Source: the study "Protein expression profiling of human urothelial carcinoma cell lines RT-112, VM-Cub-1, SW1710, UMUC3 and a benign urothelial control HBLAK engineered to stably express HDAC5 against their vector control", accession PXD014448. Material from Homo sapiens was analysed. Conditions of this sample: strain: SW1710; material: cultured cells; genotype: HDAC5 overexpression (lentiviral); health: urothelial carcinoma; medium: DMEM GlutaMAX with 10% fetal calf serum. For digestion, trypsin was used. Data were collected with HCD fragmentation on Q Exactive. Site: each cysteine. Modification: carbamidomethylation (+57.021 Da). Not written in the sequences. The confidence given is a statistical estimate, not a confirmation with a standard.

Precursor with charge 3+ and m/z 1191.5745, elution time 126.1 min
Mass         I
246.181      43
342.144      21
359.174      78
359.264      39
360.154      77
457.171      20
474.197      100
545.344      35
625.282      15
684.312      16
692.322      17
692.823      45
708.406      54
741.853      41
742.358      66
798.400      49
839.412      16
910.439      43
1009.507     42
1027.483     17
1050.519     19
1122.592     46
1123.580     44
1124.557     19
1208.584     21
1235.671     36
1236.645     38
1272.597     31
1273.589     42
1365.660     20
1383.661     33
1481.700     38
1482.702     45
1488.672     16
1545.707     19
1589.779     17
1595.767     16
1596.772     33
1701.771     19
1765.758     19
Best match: DPFNPFELTNHAVLLVGYGTDSASGM(+15.99)DYWIVK
How sure: 0.90
Close rivals: -
PTMs: oxidation on M26
Precursor error: +1.3 ppm
Intensity explained: 63%
Backbone bonds with an ion: 14 of 31
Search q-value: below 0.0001
Protein match: Dipeptidyl peptidase 1 (CTSC, P53634)
Taxon: Homo sapiens
Neutral mass: 3571.702 Da
Residues whose order the peaks leave open: D1-F3, P5-A12, L15-V16, G17-Y18, T20-D21, S22-S24, G25-D27, V31-K32
Peaks accounted for:
246.18 → y2
359.26 → y3
545.34 → y4
708.41 → y5
1027.48 → y8
1272.60 → y11
1488.67 → y13
1545.71 → y14
1765.76 → y16
360.15 → b3
474.20 → b4
692.32 → b12^2
1482.70 → b13
741.85 → b13^2
1595.77 → b14
798.40 → b14^2
1273.59 → b24^2
1050.52 → y9-CH4SO
1701.77 → y16-CH4SO
342.14 → b3-H2O
457.17 → b4-NH3
359.17 → PFN internal
742.36 → b13^2 M+1